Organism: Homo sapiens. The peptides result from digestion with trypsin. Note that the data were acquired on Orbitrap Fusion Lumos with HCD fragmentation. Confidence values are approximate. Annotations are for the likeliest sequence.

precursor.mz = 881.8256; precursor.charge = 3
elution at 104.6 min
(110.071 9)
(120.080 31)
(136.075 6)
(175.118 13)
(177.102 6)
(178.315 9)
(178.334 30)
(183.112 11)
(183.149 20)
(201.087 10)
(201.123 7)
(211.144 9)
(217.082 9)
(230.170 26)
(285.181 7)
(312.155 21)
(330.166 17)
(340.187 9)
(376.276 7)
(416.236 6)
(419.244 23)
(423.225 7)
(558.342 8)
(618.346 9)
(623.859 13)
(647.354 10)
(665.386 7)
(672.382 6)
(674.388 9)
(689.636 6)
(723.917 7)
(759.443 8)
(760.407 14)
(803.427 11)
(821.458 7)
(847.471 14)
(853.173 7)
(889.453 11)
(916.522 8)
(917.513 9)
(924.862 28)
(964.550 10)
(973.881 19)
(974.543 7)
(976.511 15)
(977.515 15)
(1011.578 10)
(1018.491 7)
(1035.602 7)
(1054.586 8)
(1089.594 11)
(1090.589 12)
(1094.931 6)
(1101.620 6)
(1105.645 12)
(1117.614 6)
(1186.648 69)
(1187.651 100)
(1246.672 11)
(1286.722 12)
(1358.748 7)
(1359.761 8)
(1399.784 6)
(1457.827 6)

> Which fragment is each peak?
175.12  y(1)
183.11  b(2)-H2O
201.12  b(2)
230.17  cleaved tag
312.16  b(3)-H2O
330.17  b(3)
340.19  internal-PLE
419.24  y(3)
618.35  internal-MEK[+229.1629]
647.35  y(5)
847.47  y(7)
976.51  y(8)
977.52  y(8) M+1
1035.60  y(16)^2
1089.59  y(9)
1090.59  y(9) M+1
1117.61  b(8)
1186.65  y(10)
1187.65  y(10) M+1
1358.75  b(10)
1359.76  b(10) M+1
1457.83  b(11)

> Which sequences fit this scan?
LSEIMEK[+229.1629]GQLVPLETVLDMLR
Confidence: 99%

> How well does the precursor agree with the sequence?
The theoretical value, m/z 881.8269, yields a relative error of -1.5 ppm.